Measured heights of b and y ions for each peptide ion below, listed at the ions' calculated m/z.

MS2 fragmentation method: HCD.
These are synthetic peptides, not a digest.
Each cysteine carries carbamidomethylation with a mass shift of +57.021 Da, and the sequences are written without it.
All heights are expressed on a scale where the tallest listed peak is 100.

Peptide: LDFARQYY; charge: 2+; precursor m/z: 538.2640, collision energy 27
{182.081, 100} y1
{229.118, 33} b2
{345.145, 8} y2
{366.195, 4} b6^2+
{424.208, 11} y6^2+
{447.224, 7} b4
{603.325, 5} b5
{629.304, 13} y4
{700.341, 28} y5
{731.383, 19} b6
{847.410, 67} y6
{894.447, 33} b7
{962.437, 49} y7

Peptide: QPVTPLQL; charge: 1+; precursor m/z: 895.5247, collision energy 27
{226.119, 3} b2
{260.160, 22} y2
{325.187, 9} b3
{373.245, 4} y3
{426.235, 23} b4
{470.297, 100} y4
{571.345, 35} y5
{636.372, 11} b6
{670.413, 2} y6
{764.430, 13} b7
{767.466, 5} y7

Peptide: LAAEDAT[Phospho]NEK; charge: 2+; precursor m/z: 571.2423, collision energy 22
{147.113, 2} y1
{185.128, 63} b2
{256.166, 17} b3
{276.155, 2} y2
{385.208, 11} b4
{390.198, 4} y3
{443.663, 2} y7^2+
{479.182, 33} y8^2+
{500.235, 6} b5
{514.700, 9} y9^2+
{642.249, 8} y5
{757.276, 30} y6
{886.319, 24} y7
{957.356, 100} y8
{995.372, 2} b9
{1028.393, 22} y9

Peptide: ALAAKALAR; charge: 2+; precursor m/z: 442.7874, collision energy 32
{175.119, 13} y1
{185.128, 52} b2
{246.156, 5} y2
{256.166, 32} b3
{279.690, 12} y5^2+
{315.208, 12} y6^2+
{327.203, 3} b4
{350.727, 43} y7^2+
{359.240, 12} y3
{407.269, 23} y8^2+
{430.277, 57} y4
{455.298, 3} b5
{526.335, 4} b6
{558.372, 44} y5
{629.409, 50} y6
{639.419, 2} b7
{700.446, 100} y7
{813.531, 3} y8

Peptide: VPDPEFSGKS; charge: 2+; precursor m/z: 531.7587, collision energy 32
{106.050, 2} y1
{197.128, 9} b2
{234.145, 4} y2
{263.137, 8} y5^2+
{291.166, 3} y3
{312.155, 9} b3
{376.185, 27} y7^2+
{378.198, 9} y4
{433.698, 4} y8^2+
{482.225, 58} y9^2+
{525.267, 13} y5
{538.251, 3} b5
{654.309, 8} y6
{685.319, 2} b6
{751.362, 100} y7
{772.351, 2} b7
{829.373, 4} b8
{866.389, 24} y8
{963.442, 17} y9

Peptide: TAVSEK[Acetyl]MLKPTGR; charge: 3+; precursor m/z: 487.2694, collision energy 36
{173.092, 66} b2
{175.119, 11} y1
{232.140, 3} y2
{272.160, 2} b3
{333.188, 5} y3
{430.241, 100} y4
{486.787, 40} y8^2+
{551.308, 13} y9^2+
{558.336, 46} y5
{594.824, 62} y10^2+
{644.358, 20} y11^2+
{671.420, 59} y6
{802.460, 54} y7
{972.566, 23} y8
{1101.609, 11} y9
{1188.641, 4} y10

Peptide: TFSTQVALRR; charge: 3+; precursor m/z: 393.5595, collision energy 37
{175.119, 97} y1
{249.123, 8} b2
{258.174, 8} y4^2+
{307.708, 9} y5^2+
{331.220, 4} y2
{371.738, 20} y6^2+
{422.262, 26} y7^2+
{444.304, 4} y3
{465.778, 100} y8^2+
{515.341, 23} y4
{539.312, 16} y9^2+
{614.410, 17} y5
{742.468, 7} y6

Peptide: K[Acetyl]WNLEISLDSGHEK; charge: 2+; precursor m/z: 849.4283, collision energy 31
{147.113, 8} y1
{357.192, 98} b2
{413.214, 18} y3
{470.236, 8} y4
{471.235, 67} b3
{557.268, 59} y5
{584.319, 32} b4
{672.295, 30} y6
{713.362, 18} b5
{785.379, 26} y7
{872.411, 95} y8
{985.495, 81} y9
{1114.537, 64} y10
{1227.622, 55} y11
{1341.664, 100} y12
{1527.744, 18} y13

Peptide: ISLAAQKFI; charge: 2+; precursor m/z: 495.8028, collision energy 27
{132.102, 28} y1
{201.123, 72} b2
{279.170, 9} y2
{314.207, 12} b3
{339.203, 3} y6^2+
{385.245, 8} b4
{395.745, 16} y7^2+
{407.265, 17} y3
{535.324, 11} y4
{584.340, 3} b6
{606.361, 40} y5
{677.398, 100} y6
{712.435, 4} b7
{790.482, 99} y7
{859.504, 20} b8
{877.514, 47} y8

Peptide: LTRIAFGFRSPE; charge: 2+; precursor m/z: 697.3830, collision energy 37
{148.060, 8} y1
{215.139, 18} b2
{245.113, 100} y2
{332.145, 19} y3
{371.240, 32} b3
{380.229, 1} b7^2+
{484.324, 5} b4
{488.246, 5} y4
{531.814, 62} b9^2+
{555.361, 10} b5
{575.330, 14} b10^2+
{590.317, 13} y10^2+
{623.856, 10} b11^2+
{635.315, 4} y5
{640.841, 10} y11^2+
{692.336, 28} y6
{702.430, 12} b6
{759.451, 19} b7
{839.405, 27} y7
{906.520, 15} b8
{910.442, 57} y8
{1023.526, 39} y9

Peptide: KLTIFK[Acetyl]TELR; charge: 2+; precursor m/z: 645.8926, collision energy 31
{175.119, 6} y1
{242.186, 15} b2
{288.203, 17} y2
{343.234, 6} b3
{417.246, 3} y3
{418.237, 4} y6^2+
{456.318, 6} b4
{518.293, 11} y4
{603.386, 1} b5
{688.399, 18} y5
{773.492, 3} b6
{835.467, 59} y6
{948.551, 33} y7
{1003.582, 5} b8
{1049.599, 100} y8
{1162.683, 41} y9

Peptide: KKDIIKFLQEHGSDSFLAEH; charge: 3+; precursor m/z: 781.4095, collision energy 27
{129.102, 60} b2^2+
{156.077, 100} y1
{257.197, 6} b2
{285.119, 7} y2
{356.156, 7} y3
{372.224, 3} b3
{469.241, 2} y4
{485.308, 4} b4
{550.244, 6} y10^2+
{598.392, 6} b5
{622.374, 2} b10^2+
{678.794, 2} y12^2+
{690.904, 7} b11^2+
{703.341, 3} y6
{719.414, 3} b12^2+
{726.487, 2} b6
{735.336, 3} y13^2+
{808.871, 4} y14^2+
{820.444, 4} b14^2+
{863.960, 2} b15^2+
{872.918, 8} y15^2+
{905.400, 2} y8
{929.460, 7} y16^2+
{937.494, 4} b16^2+
{962.421, 8} y9
{986.002, 4} y17^2+
{994.036, 5} b17^2+
{1029.555, 7} b18^2+
{1043.516, 13} y18^2+
{1094.076, 16} b19^2+
{1099.480, 2} y10
{1107.563, 3} y19^2+
{1243.741, 1} b10

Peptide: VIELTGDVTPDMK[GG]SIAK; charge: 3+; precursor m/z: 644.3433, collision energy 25
{147.113, 8} y1
{213.160, 55} b2
{218.150, 5} y2
{342.202, 25} b3
{418.266, 4} y4
{455.286, 7} b4
{502.266, 46} y8^2+
{552.790, 13} y9^2+
{688.348, 19} y12^2+
{728.383, 12} b7
{738.872, 32} y13^2+
{791.444, 6} y6
{795.414, 27} y14^2+
{827.451, 8} b8
{859.935, 64} y15^2+
{906.471, 7} y7
{916.477, 15} y16^2+
{1003.524, 100} y8
{1104.572, 35} y9
{1203.640, 11} y10
{1375.689, 5} y12

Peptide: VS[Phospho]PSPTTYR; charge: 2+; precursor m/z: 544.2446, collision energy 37
{175.119, 13} y1
{267.074, 7} b2
{319.169, 32} y5^2+
{338.182, 5} y2
{362.685, 2} y6^2+
{411.211, 2} y7^2+
{439.230, 10} y3
{540.278, 19} y4
{637.330, 100} y5
{724.362, 73} y6
{821.415, 33} y7
{988.414, 8} y8